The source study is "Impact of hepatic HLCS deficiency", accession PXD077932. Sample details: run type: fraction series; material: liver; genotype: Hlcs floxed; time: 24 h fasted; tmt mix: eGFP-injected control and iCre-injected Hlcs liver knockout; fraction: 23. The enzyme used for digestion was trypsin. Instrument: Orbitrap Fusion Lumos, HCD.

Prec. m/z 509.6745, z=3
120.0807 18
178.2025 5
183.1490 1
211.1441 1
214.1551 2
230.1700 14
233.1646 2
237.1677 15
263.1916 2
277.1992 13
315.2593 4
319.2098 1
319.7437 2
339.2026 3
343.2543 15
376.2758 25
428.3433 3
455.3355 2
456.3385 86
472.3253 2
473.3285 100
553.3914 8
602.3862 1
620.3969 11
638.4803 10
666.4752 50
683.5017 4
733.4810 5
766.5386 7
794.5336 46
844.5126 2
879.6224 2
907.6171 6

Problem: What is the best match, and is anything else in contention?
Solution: (+229.16)-LLPIQLFPK(+229.16) (0.99)

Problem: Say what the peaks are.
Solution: immonium F (120.08) | internal-LP-CO (183.15) | internal-LP (211.14) | whole tag (230.17) | y2++ (237.17) | a1 (315.26) | internal-PIQ (339.20) | b1 (343.25) | y1 (376.28) | a2 (428.34) | b2 (456.34) | y2 (473.33) | b3 (553.39) | y3-H2O (602.39) | y3 (620.40) | a4 (638.48) | b4 (666.48) | y4 (733.48) | a5 (766.54) | b5 (794.53) | y5-NH3 (844.51) | a6 (879.62) | b6 (907.62)

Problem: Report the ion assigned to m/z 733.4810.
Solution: m/z 733.4810 is labelled y4, which refers to the last 4 residues (LFPK), charge 1+.

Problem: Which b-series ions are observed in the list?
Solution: b1, b2, b3, b4, b5 and b6.